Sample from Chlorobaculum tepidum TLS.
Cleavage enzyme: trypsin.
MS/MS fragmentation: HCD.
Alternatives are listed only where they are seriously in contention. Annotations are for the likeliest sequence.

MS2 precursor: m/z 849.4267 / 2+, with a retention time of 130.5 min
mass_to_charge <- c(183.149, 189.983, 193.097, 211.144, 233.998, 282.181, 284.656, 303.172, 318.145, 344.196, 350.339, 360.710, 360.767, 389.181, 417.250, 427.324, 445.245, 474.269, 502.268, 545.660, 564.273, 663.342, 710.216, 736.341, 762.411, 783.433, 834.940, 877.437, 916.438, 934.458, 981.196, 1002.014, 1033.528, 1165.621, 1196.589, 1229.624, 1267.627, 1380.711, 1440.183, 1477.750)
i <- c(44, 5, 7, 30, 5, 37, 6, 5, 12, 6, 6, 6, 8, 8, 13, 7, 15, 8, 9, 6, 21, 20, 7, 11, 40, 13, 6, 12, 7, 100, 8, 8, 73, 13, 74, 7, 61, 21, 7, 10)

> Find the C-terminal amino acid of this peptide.
It is arginine (R).

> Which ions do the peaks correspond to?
{"564.273": "y_6", "663.342": "y_7", "762.411": "y_8", "877.437": "y_9", "934.458": "y_10", "1033.528": "y_11", "1196.589": "y_12", "1267.627": "y_13", "1380.711": "y_14", "318.145": "b_3", "502.268": "b_5", "389.181": "y_4-17", "193.097": "a_2", "474.269": "a_5", "183.149": "int PL-28", "211.144": "int PL", "282.181": "int PLA", "445.245": "int YPLA"}

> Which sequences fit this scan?
GYPLAYVGDVVGTGSSR [99%]

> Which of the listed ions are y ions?
y6, y7, y8, y9, y10, y11, y12, y13 and y14.

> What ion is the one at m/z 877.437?
At m/z 877.437 the ion is y_9, which denotes the last 9 residues (DVVGTGSSR), charge 1+.

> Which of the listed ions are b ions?
b3 and b5.